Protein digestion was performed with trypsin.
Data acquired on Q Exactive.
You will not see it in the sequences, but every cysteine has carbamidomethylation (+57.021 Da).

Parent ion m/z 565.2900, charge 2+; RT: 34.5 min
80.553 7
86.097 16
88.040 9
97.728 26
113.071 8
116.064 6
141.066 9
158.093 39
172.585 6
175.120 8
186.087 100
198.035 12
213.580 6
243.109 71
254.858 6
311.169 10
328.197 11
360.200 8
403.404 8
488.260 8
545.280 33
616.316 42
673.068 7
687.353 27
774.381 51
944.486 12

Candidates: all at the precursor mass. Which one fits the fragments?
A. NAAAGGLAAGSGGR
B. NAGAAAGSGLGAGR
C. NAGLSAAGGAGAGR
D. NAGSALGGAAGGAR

(C)
For the b and y ions, the match counts are 3 for A, 5 for B, 10 for C and 6 for D.

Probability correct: 99%
Fragment ions: {"86.097": "imm. L/I", "158.093": "a2", "175.120": "y1", "186.087": "b2", "243.109": "b3", "360.200": "y4", "488.260": "y6", "545.280": "y7", "616.316": "y8", "687.353": "y9", "774.381": "y10", "944.486": "y12"}